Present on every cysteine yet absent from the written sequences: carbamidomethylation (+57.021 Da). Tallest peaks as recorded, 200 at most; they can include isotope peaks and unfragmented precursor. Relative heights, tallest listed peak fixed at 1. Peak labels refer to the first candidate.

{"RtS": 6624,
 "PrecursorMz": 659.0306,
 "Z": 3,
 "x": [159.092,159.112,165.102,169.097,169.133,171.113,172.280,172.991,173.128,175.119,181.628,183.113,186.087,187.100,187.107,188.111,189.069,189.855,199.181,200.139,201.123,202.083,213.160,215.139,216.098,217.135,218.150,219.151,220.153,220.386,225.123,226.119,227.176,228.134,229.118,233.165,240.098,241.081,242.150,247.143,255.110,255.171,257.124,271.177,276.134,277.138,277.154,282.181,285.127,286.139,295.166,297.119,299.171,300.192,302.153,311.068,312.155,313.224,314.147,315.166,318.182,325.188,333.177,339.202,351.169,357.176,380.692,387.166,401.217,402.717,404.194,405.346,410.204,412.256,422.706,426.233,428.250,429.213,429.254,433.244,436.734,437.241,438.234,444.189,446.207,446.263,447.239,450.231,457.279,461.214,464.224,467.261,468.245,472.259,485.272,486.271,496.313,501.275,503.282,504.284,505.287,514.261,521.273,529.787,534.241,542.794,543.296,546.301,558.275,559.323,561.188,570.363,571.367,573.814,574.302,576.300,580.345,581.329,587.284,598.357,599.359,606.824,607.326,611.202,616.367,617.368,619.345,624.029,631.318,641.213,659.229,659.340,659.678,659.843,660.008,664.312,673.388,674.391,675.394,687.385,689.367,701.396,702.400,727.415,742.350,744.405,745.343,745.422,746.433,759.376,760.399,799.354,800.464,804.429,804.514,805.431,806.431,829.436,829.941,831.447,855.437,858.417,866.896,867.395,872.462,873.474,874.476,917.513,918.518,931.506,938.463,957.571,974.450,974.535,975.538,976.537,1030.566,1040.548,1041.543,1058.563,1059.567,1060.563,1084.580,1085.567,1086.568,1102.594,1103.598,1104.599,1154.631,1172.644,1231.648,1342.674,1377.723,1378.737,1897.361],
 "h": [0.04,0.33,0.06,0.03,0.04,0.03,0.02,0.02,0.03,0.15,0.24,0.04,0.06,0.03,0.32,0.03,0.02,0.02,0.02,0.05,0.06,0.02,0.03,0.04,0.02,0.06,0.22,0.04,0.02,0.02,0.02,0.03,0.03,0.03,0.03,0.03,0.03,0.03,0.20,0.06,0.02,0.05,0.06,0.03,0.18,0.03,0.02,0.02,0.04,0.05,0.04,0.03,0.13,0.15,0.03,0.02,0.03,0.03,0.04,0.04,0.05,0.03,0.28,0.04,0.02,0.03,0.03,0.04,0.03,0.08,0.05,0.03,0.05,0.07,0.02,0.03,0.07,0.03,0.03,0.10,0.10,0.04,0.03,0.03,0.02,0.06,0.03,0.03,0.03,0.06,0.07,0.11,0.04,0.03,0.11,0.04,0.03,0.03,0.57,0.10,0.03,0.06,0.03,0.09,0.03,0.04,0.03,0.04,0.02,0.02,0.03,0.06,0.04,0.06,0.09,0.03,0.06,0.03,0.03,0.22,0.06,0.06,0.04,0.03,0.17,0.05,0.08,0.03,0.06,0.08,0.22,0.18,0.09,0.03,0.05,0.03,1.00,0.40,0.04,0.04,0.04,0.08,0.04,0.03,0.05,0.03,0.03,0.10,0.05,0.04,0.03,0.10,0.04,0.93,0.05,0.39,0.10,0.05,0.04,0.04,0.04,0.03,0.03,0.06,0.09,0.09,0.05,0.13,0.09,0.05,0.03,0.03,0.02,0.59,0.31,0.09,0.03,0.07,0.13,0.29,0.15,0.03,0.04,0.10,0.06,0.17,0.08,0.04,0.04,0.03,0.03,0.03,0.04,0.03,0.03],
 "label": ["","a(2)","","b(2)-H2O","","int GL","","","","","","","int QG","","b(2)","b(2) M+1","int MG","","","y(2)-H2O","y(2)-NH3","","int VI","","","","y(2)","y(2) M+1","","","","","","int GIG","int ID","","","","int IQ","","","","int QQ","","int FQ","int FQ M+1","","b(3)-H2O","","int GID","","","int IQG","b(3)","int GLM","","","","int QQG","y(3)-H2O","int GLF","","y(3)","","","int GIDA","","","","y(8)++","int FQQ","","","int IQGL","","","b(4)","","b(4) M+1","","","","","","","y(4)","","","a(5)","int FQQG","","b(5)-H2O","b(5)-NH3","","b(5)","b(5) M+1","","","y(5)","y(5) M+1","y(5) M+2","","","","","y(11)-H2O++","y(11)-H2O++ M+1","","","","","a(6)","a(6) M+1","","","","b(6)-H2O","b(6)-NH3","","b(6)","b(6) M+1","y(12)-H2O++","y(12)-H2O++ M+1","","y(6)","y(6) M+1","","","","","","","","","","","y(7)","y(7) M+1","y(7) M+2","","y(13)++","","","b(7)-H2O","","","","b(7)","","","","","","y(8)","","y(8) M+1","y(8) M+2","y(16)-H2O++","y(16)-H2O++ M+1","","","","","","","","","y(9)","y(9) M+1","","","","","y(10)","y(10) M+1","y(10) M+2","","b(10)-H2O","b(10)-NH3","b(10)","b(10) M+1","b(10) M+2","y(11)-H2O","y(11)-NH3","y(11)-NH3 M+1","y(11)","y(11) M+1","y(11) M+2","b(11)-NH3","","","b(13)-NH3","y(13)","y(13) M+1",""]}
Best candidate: SVIQGLFQQGLMGIGIDAK
Estimated probability: 99%
Modified residues: none | Chemical formula: C88H147N23O26S | Calculated mass: 1974.0608 Da | Precursor mass error: +4.6 ppm | Matched intensity: 68% | Cleavages seen: 16 of 18 | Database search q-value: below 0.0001 | Precursor neutral mass: 1974.070 Da
Another precursor seems to contribute: M(ox)MAIAPNVTVMVGELVGAR/3 at m/z 659.01, with 175.119 is y(1), 534.241 is b(5), 701.396 is y(7), 745.343 is b(7), 800.464 is y(8), 931.506 is y(9), 1030.566 is y(10)

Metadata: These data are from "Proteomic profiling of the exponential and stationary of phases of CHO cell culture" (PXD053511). The sample derives from Cricetulus griseus. Sample details: strain: CHO-K1GS (non-antibody producing); material: cell pellet; medium: CD FortiCHO with 4 mM L-glutamine; treatment: cycloheximide before harvest; dose: 100 µg/ml for 5 min; time: 96 h (exponential phase). Protease for the digest: trypsin. Recorded with HCD fragmentation (instrument: Orbitrap Eclipse).